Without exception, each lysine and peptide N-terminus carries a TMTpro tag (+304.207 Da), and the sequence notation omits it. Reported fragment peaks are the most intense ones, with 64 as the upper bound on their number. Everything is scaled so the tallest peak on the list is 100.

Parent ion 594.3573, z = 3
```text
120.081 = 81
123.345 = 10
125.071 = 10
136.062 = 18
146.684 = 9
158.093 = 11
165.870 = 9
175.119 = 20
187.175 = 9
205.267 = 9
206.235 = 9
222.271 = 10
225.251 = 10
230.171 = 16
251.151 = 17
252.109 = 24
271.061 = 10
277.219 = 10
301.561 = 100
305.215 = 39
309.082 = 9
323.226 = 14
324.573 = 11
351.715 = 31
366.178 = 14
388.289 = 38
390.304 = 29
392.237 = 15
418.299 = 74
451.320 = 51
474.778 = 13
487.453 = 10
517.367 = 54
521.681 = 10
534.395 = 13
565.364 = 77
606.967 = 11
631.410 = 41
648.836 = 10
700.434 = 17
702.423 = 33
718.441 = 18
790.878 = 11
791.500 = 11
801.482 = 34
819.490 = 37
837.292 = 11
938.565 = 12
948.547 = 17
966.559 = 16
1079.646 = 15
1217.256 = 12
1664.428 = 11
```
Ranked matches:
- LVNSTFLHNK | 0.99
Mods: only the fixed ones | Formula: C69[13C]14H135N17[15N]4O21 | Calculated mass: 1780.0492 Da | Share of listed intensity explained: 60% | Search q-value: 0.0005 | Protein match: Synaptic vesicle glycoprotein 2A (Sv2a, Q9JIS5) | Position in protein: 571-580 | Taxon: Mus musculus | Precursor neutral mass: 1780.050 Da | Residues whose order the peaks leave open: none
Explained peaks:
m/z 120.081: F immonium
m/z 251.151: internal-LH
m/z 252.109: internal-HN
m/z 305.215: intact tag
m/z 351.715: y3^2+
m/z 390.304: a1
m/z 418.299: b1
m/z 451.320: y1
m/z 517.367: b2
m/z 565.364: y2
m/z 631.410: b3
m/z 700.434: b4-H2O
m/z 702.423: y3
m/z 718.441: b4
m/z 791.500: a5
m/z 801.482: b5-H2O
m/z 819.490: b5
m/z 938.565: a6
m/z 948.547: b6-H2O
m/z 966.559: b6
m/z 1079.646: b7

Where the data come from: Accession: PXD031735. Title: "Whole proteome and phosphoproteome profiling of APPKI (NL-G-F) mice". Organism: Mus musculus. Sample conditions: material: brain. Enzymatic digestion was performed using trypsin. The instrument was Q Exactive HF, and the fragmentation method was HCD.